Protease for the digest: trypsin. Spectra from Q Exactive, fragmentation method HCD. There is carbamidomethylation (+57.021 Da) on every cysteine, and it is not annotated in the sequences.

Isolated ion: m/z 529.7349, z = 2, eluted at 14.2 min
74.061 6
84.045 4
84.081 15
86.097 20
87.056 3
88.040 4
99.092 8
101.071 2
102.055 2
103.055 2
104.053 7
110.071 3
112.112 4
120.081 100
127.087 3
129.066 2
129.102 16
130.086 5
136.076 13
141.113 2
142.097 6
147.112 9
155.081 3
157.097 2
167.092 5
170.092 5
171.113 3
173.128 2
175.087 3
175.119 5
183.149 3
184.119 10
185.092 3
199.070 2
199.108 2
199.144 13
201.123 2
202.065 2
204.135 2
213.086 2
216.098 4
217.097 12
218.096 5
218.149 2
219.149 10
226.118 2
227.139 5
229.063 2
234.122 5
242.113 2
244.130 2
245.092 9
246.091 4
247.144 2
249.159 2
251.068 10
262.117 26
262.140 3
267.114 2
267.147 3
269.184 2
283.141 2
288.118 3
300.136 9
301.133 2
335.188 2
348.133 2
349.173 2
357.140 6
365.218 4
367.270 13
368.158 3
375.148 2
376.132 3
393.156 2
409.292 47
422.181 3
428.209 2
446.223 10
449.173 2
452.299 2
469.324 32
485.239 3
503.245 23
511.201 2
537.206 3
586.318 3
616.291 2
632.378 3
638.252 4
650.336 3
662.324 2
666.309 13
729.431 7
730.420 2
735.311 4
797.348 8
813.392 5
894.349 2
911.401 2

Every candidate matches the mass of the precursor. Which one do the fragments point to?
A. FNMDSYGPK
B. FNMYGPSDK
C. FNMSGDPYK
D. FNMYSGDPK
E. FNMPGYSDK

Selected: B, FNMYGPSDK.

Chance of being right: 99%
Assignments: immonium K-NH3 (84.081), immonium N (87.056), immonium D (88.040), immonium M (104.053), immonium F (120.081), y1-H2O (129.102), y1-NH3 (130.086), immonium Y (136.076), y1 (147.112), a2 (234.122), internal-GPS (242.113), y2-H2O (244.130), b2-NH3 (245.092), b2 (262.117), y2 (262.140), y3 (349.173), internal-GPSD (357.140), b3-H2O (375.148), b3-NH3 (376.132), b3 (393.156), y4-H2O (428.209), y4 (446.223), y5-H2O (485.239), y5 (503.245), y6 (666.309), y7 (797.348), b8-H2O (894.349), y8 (911.401)